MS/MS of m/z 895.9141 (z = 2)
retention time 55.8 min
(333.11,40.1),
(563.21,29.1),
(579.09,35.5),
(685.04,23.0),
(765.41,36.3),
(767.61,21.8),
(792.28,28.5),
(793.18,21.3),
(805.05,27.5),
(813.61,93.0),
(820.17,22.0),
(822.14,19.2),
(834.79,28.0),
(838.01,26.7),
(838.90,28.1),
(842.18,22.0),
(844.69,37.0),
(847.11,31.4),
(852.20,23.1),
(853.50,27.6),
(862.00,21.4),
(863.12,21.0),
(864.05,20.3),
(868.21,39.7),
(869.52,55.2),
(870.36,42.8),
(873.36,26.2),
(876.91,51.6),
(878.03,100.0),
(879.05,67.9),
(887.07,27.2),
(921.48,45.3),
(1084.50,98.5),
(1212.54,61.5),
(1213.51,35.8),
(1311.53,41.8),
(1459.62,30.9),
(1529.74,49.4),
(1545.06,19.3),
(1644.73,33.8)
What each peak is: 563.21 is y5, 792.28 is y7 +TQ, 921.48 is y8 +E, 1084.50 is y9 +Y, 1212.54 is y10 +Q, 1311.53 is y11 +V, 1529.74 is y13 +AF, 765.41 is y13++, 838.90 is y14++ +F, 333.11 is b3 +NFA, 579.09 is b5 +FV, 1644.73 is b14, 852.20 is b7-H2O, 853.50 is b7-NH3, 887.07 is p-H2O++, 1213.51 is y10 isotope
Match: NFAFVQYETQEDATK (prob. 0.99)
Formula: C80H115N19O28
Calculated mass: 1789.8159 Da
Precursor error: -1.3 ppm
Intensity explained: 42%
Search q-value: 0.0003
Order not shown by the fragments: T9-Q10, E11-T14

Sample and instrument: The peptides result from digestion with trypsin. Fragmentation was done with CID. Expect fragment mass errors of up to 0.5 m/z.